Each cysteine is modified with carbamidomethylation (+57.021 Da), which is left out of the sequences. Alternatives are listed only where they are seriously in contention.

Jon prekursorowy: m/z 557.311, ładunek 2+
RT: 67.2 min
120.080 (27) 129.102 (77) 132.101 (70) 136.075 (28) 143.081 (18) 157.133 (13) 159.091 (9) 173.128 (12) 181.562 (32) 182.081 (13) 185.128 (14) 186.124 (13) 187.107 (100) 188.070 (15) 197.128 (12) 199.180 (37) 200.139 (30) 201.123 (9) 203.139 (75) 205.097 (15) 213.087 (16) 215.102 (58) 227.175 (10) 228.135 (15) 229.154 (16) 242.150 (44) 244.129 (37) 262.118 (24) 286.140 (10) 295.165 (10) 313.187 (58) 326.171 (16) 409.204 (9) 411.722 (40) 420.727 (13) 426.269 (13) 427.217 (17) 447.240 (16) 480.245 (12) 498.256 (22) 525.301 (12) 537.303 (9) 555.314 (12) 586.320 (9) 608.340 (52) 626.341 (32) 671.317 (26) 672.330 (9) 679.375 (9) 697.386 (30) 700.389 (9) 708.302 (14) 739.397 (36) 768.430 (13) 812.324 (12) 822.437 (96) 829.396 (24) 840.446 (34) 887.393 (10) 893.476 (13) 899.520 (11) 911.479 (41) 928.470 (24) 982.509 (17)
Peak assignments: y1 132.101 | y2-H2O 185.128 | a2 187.107 | y2 203.139 | b2 215.102 | int TAA 244.129 | b3 286.140 | int PDL 326.171 | b8-H2O^2 411.722 | b8^2 420.727 | int PDLT 427.217 | b9-H2O^2 447.240 | int PDLTA 498.256 | y7 700.389 | b7 739.397 | b8-H2O 822.437 | b8 840.446 | b9-H2O 893.476 | y9 899.520 | b9 911.479 | b10 982.509
Peptide candidates:
* DVAKPDLTAAL, 99%
PTMs: none; Elemental formula: C49H84N12O17; Theoretical neutral mass: 1112.6077 Da; Observed mass: 1112.607 Da

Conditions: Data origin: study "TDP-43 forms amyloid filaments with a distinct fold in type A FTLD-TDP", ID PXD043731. The origin of the sample is Homo sapiens. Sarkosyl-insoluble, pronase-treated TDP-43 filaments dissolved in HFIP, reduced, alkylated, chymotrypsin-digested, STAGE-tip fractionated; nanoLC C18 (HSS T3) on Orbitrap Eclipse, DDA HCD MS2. Digested with chymotrypsin. Fragmentation by HCD; spectra measured on Orbitrap Eclipse.